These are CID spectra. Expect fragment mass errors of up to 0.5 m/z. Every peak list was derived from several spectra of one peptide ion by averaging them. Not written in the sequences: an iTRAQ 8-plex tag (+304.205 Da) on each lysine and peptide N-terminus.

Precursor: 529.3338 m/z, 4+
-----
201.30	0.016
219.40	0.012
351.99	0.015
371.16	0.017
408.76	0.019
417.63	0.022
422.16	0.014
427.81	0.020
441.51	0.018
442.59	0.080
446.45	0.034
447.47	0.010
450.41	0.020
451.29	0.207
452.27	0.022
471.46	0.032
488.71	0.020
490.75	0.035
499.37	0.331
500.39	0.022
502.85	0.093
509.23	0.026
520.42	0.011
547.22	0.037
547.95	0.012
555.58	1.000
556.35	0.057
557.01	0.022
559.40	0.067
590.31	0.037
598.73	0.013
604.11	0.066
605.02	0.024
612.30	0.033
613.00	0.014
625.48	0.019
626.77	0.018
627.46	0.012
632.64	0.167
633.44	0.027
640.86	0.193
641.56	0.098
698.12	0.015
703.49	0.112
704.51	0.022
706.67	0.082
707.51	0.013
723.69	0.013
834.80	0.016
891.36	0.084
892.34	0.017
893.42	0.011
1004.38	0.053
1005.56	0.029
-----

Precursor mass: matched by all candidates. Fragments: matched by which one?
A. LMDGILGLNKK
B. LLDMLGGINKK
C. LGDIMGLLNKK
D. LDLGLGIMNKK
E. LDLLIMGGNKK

Chosen: C (LGDIMGLLNKK). b and y ions matched to peaks: 9 for A, 10 for B, 18 for C, 7 for D and 8 for E.

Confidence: firm
Marked peaks: y4(2+) or b10(3+) at 555.58, y3(2+) at 499.37, y1 at 451.29, y6(2+) at 640.86, y6-NH3(2+) at 632.64, b4 at 703.49, b7(2+) at 502.85, b6 at 891.36, y7(2+) at 706.67, b8(2+) at 559.40, b7 at 1004.38, b3 at 590.31, b6(2+) at 446.45, y5(2+) at 612.30, y7(3+) at 471.46, b7 iso1 at 1005.56, y8(3+) at 509.23, y1 iso1 at 452.27, b5(2+) at 417.63, b4 iso1 at 704.51, y6(3+) at 427.81, b6 iso1 at 892.34